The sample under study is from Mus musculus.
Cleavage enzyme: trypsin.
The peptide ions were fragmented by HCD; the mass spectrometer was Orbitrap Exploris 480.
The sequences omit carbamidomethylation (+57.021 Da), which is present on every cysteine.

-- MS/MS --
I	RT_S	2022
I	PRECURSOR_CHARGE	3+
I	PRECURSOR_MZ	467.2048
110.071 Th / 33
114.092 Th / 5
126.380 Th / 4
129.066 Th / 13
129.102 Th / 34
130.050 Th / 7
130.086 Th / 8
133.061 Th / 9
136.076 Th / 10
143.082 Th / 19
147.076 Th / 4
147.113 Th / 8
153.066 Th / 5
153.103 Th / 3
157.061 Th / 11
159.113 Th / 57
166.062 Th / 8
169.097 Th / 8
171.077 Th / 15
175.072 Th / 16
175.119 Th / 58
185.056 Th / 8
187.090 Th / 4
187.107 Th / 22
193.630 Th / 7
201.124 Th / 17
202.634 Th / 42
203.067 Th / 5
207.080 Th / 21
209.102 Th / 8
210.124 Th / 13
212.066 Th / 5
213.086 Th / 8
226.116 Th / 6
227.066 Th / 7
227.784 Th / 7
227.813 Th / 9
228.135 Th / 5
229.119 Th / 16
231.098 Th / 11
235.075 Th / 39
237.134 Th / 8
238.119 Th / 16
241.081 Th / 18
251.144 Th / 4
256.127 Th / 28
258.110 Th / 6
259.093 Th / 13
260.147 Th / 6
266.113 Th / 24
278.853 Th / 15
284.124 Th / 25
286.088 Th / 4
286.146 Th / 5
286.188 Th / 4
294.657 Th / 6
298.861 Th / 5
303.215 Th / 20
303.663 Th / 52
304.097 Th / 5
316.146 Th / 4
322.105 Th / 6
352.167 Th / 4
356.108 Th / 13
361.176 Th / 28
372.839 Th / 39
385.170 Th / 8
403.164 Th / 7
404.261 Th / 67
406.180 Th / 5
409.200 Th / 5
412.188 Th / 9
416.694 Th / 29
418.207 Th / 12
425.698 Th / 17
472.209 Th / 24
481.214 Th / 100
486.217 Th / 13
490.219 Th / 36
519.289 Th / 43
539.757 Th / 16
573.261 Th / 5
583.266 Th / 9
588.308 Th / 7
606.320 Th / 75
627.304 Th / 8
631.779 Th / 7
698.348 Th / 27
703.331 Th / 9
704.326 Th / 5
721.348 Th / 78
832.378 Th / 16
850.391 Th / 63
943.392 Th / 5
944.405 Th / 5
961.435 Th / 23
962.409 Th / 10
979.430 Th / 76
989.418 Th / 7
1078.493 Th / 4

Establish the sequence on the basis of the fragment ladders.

Converting the precursor at m/z 467.2048 (3+) to neutral mass gives 1398.593 Da.

y ladder from the C-terminus, baseline water + proton = 19.018:
y1 175.119: +156.101 = R
y2 303.215: +128.096 = K
y3 404.261: +101.046 = T
y4 519.289: +115.028 = D
y5 606.320: +87.031 = S
y6 721.348: +115.028 = D
y7 850.391: +129.043 = E
y8 979.430: +129.039 = E
y9 1078.493: +99.063 = V
Remaining mass between the last y ion and MH+: 321.11 = an unresolved gap

b ladder as read from the N-terminus, with a proton (1.007) as the base:
b2 235.075: +234.068 = possibly M(+15.99) + S (order not shown)
b3 322.105: +87.030 = S

The steps fix <234.068>SVEEDSDTKR, where a mass stands for residues that they leave open.

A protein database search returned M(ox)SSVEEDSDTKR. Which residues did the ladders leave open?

M(ox)S weighs 234.067, for the gap of 234.068.
Calculated mass 1398.593 Da; observed 1398.593 Da.

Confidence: very high, 99%
Fragment ions:
147.076,int SS-CO
157.061,int SS-H2O
159.113,int SV-CO
169.097,int SV-H2O
171.077,b2-CH4SO
175.072,int SS
175.119,y1
185.056,int DS-H2O
187.107,int SV
193.630,y3-H2O++
201.124,int VE-CO
202.634,y3++
203.067,int DS
207.080,a2
229.119,int VE
231.098,int EE-CO
235.075,b2
241.081,int EE-H2O
251.144,y4-H2O++
258.110,b3-CH4SO
259.093,int EE
260.147,y4++
286.188,y2-NH3
294.657,y5-H2O++
303.215,y2
303.663,y5++
304.097,b3-H2O
322.105,b3
352.167,y6-H2O++
361.176,y6++
403.164,b4-H2O
404.261,y3
416.694,y7-H2O++
425.698,y7++
481.214,y8-H2O++
486.217,b5-CH4SO
490.219,y8++
519.289,y4
539.757,y9++
583.266,y10++
588.308,y5-H2O
606.320,y5
703.331,y6-H2O
704.326,y6-NH3
721.348,y6
832.378,y7-H2O
850.391,y7
962.409,y8-NH3
979.430,y8
1078.493,y9